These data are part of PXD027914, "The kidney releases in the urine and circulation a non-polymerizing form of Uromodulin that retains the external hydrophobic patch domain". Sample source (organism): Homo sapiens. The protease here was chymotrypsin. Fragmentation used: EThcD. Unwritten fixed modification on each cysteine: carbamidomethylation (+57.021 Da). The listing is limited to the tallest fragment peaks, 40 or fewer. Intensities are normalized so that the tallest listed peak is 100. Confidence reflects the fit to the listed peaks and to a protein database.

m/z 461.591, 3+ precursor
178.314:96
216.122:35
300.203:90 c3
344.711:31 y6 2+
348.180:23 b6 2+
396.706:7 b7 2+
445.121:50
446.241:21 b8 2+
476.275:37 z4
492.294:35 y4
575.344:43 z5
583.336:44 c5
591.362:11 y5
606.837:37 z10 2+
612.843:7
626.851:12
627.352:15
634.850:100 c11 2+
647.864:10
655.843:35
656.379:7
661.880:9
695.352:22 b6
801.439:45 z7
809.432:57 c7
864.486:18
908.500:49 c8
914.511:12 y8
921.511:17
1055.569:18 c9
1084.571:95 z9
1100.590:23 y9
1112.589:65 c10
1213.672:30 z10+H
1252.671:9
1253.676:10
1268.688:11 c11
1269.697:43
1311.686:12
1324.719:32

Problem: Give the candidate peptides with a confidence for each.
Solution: GPKWPEPVFGRL [firm]

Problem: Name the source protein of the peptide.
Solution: Mannan-binding lectin serine protease 2 (MASP2, O00187), residues 19 to 30.